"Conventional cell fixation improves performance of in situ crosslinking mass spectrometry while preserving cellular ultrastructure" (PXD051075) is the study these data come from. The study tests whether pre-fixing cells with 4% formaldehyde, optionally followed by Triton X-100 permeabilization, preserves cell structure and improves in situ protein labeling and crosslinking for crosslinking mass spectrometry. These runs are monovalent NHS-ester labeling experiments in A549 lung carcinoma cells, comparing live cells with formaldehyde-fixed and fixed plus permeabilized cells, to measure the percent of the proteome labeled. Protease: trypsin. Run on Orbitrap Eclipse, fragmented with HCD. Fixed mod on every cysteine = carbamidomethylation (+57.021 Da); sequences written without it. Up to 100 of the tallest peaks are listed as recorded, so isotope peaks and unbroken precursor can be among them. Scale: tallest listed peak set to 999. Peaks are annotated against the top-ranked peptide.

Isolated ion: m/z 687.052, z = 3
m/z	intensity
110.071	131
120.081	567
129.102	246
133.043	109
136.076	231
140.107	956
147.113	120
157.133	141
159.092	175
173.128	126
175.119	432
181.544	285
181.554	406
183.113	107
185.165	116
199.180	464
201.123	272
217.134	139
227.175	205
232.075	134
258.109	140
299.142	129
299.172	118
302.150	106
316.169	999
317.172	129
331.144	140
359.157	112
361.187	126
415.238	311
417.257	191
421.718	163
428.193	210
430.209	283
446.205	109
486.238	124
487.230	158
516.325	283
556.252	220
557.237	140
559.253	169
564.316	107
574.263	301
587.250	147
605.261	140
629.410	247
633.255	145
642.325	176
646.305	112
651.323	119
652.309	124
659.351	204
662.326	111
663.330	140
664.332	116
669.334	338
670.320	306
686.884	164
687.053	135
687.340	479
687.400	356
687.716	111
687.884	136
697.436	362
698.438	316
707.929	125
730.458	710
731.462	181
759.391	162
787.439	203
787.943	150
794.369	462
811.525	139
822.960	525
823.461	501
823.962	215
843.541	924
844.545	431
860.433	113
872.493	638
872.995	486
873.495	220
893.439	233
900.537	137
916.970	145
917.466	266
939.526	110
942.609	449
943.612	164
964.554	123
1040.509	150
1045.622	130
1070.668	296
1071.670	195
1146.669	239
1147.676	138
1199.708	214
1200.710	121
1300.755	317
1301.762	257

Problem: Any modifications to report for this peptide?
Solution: Yes, report propionylation on K2.

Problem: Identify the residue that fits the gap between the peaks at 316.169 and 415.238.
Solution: The gap is 99.069, which matches valine (V), residue mass 99.068.

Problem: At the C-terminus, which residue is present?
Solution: R, arginine.

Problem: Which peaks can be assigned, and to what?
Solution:
| m/z | ion |
|---|---|
| 133.04 | Imm-C(cam) |
| 175.12 | y1 |
| 299.14 | b2-NH3 |
| 316.17 | b2 |
| 317.17 | b2 isotope |
| 331.14 | internal VAC |
| 359.16 | internal TEQ |
| 415.24 | b3 |
| 417.26 | y3 |
| 421.72 | b7-H2O 2+ |
| 446.21 | internal ACIT |
| 486.24 | b8-H2O 2+ |
| 516.33 | y4 |
| 629.41 | y5 |
| 646.31 | b5 |
| 687.05 | p 3+ |
| 730.46 | y6 |
| 731.46 | y6 isotope |
| 759.39 | b6 |
| 787.44 | y13 2+ |
| 787.94 | y13 2+ isotope |
| 822.96 | y14 2+ |
| 823.46 | y14 2+ isotope |
| 823.96 | y14 2+ 2nd isotope |
| 843.54 | y7 |
| 844.55 | y7 isotope |
| 860.43 | b7 |
| 872.49 | y15 2+ |
| 873.00 | y15 2+ isotope |
| 873.50 | y15 2+ 2nd isotope |
| 942.61 | y8 |
| 943.61 | y8 isotope |
| 964.55 | y16 2+ |
| 1070.67 | y9 |
| 1071.67 | y9 isotope |
| 1199.71 | y10 |
| 1200.71 | y10 isotope |
| 1300.76 | y11 |
| 1301.76 | y11 isotope |

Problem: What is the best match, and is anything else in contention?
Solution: MK(prop)VACITEQVLTLVNKR
Match probability: 0.90

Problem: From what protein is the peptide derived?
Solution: Dolichyl-diphosphooligosaccharide--protein glycosyltransferase subunit 1 (RPN1, P04843, Homo sapiens), residues 473 to 489.

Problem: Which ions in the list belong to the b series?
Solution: b2, b3, b5, b6 and b7.